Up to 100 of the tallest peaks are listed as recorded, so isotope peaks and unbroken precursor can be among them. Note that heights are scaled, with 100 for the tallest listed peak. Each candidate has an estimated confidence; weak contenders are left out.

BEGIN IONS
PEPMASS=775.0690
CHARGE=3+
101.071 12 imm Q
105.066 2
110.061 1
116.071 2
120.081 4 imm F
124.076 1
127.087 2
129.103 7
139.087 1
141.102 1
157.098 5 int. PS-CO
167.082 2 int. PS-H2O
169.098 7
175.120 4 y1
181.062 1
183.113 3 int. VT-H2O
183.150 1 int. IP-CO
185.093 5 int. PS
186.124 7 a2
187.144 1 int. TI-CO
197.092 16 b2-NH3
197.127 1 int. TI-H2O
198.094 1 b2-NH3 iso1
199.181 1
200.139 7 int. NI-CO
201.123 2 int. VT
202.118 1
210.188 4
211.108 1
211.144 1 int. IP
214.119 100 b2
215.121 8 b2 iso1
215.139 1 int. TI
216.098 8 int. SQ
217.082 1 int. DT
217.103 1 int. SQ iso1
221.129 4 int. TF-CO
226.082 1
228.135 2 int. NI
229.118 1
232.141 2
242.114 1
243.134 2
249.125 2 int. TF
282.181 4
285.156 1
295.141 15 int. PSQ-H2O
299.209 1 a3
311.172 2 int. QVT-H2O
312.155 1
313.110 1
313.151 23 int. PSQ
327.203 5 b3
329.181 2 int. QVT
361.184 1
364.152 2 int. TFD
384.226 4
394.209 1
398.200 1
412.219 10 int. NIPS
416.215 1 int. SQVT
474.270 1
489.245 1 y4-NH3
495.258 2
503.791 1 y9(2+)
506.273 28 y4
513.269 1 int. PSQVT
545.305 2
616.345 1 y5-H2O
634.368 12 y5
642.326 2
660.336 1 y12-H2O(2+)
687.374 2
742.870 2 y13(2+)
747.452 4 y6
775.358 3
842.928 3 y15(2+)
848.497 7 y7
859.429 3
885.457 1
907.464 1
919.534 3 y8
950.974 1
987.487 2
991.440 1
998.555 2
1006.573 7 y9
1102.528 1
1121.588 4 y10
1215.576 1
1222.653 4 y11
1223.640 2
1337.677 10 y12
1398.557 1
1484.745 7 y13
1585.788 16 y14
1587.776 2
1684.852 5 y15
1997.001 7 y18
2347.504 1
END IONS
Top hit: VNIPSQVTFDTDSATIKPSFR - high
Precursor error: -0.2 ppm
Matched intensity: 82%
Backbone bonds with an ion: 15 of 20
Stretches of unproven order: V1-N2, P4-Q6, P18-F20

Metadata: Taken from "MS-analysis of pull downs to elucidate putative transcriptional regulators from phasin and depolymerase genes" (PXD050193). Sample: Cupriavidus necator H16. Conditions of this sample: strain: Re2058/pCB113 (derived from H16); material: promoter pull-down eluate from crude protein extract; medium: mineral salts medium with canola oil and urea; treatment: promoter DNA pull-down. The sample was digested using trypsin. For these measurements the instrument was Q Exactive HF. Processing: isotope clusters collapsed and converted to charge 1; other peaks left as measured.